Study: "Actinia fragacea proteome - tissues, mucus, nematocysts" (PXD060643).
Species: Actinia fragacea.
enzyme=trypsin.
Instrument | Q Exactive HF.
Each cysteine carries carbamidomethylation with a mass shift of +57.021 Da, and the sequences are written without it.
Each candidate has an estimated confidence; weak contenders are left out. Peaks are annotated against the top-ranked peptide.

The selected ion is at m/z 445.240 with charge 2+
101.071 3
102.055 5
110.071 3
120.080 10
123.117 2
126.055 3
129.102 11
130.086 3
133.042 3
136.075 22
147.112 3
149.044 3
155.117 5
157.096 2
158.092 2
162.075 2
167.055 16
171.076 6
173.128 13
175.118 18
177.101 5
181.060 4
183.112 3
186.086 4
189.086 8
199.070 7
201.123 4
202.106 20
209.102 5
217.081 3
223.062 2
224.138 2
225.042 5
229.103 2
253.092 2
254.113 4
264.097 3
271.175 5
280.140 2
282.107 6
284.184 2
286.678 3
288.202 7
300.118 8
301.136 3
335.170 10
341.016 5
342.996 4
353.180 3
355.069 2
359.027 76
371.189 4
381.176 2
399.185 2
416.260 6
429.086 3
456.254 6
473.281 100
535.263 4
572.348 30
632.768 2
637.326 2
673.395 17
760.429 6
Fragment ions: immonium Q 101.071; a(1) 102.055; int VG-CO 129.102; int VG 157.096; y(1)-NH3 158.092; int TV-CO 173.128; y(1) 175.118; int TV-H2O 183.112; int GQ 186.086; a(2) 189.086; b(2)-H2O 199.070; int TV 201.123; b(2) 217.081; y(2)-NH3 271.175; y(5) 2+ 286.678; y(2) 288.202; b(3)-H2O 300.118; b(4)-H2O 399.185; y(3) 416.260; y(4)-NH3 456.254; y(4) 473.281; y(5) 572.348; y(6) 673.395; y(7) 760.429
Best hit: ESTVGQLR [99%]
PTMs: none
Elemental formula: C36H64N12O14
Share of listed intensity explained: 50%
Bonds covered: 7 of 7
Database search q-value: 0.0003
Protein: Uncharacterized protein LOC116306116 (LOC116306116, A0A6P8IXB5)
Position in protein: 38-45
Precursor neutral mass: 888.465 Da